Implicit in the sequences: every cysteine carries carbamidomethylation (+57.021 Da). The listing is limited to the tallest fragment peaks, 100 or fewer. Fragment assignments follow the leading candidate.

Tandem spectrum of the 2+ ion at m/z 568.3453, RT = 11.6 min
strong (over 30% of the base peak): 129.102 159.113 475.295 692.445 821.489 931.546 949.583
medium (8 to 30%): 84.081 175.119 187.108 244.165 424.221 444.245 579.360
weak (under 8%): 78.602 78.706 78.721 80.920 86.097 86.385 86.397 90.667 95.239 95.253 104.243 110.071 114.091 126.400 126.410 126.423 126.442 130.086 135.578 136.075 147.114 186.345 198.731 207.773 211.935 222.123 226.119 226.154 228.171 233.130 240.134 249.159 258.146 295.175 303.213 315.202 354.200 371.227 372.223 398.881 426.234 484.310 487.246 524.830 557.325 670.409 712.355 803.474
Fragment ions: 175.119 y1 +R | 303.213 y2 +K | 579.360 y4 +IY | 692.445 y5 +L | 821.489 y6 +E | 949.583 y7 +K | 475.295 y7(2+) | 524.830 y8(2+) +V | 187.108 b2 +SV | 315.202 b3 +K | 444.245 b4 +E | 557.325 b5 +L | 670.409 b6 +I | 803.474 y6-H2O | 426.234 b4-H2O | 159.113 a2 | 228.171 int VK | 240.134 int KE-H2O | 258.146 int KE | 371.227 int KEL | 484.310 int KELI | 84.081 imm(K-NH3) | 86.097 imm(L/I) | 136.075 imm(Y)
Best hit: SVKELIYKR
How sure: confident, 99%
Modifications: none
Elemental formula: C52H90N14O14
Source protein: 60S ribosomal protein L7 (SMACR_02108, A0A8S8ZG88)
Residues: 148-156
Taxon: Sordaria macrospora

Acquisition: The sample was sourced from Sordaria macrospora. Experimental condition: strain: R19027 (wild type); genotype: wild type; genome: PRJNA391581; material: mycelium; time: 7 days; medium: BMM liquid medium; method: trypsin digestion, pH 8. Digestion protease: trypsin.